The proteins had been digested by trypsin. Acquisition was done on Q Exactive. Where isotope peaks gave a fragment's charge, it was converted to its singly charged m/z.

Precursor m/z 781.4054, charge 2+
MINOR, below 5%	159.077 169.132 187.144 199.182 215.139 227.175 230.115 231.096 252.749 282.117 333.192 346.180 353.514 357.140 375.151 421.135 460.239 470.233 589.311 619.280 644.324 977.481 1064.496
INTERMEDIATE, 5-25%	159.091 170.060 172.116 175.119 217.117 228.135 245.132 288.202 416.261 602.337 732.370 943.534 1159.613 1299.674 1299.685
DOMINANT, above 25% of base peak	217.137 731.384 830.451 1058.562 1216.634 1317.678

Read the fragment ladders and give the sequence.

A precursor at m/z 781.4054 with charge 2+ means a neutral mass of 1560.796 Da.

y series, reading in from the C-terminus, initial value water plus a proton (19.018):
y1 175.119: +156.101 = R
y2 288.202: +113.083 = L/I
y3 416.261: +128.059 = Q
y4 602.337: +186.076 = W
y5 731.384: +129.047 = E
y6 830.451: +99.067 = V
y7 943.534: +113.083 = L/I
y8 1058.562: +115.028 = D
y9 1159.613: +101.051 = T
y10 1216.634: +57.021 = G
y11 1317.678: +101.044 = T
Delta (MH+ - last y): 244.13 = a mass that would fit F + P, or L/I + M

b ions in order from the N-terminus, measured from a proton (1.007):
b2 245.132: +244.125 = a mass that would fit F + P, or L/I + M
b3 346.180: +101.048 = T
b? 619.280: +273.100 = a mass that would fit S + W

These steps get as far as [244.125 Da]TGTDLVEWQLR, leaving the gaps open. I and L are not distinguished.

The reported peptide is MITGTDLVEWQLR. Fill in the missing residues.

MI weighs 244.125, for the gap of 244.125.
Whole peptide: calculated 1560.797 Da, measured 1560.796.

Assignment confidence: almost certain, 99%
Marked peaks:
159.077 → internal TG
159.091 → imm(W)
175.119 → y1+
187.144 → internal IT-CO
215.139 → internal IT
217.137 → a2+
245.132 → b2+
288.202 → y2+
346.180 → b3+
375.151 → internal TGTD
416.261 → y3+
602.337 → y4+
619.280 → b6+
731.384 → y5+
830.451 → y6+
943.534 → y7+
1058.562 → y8+
1159.613 → y9+
1216.634 → y10+
1299.674 → y11-H2O+
1317.678 → y11+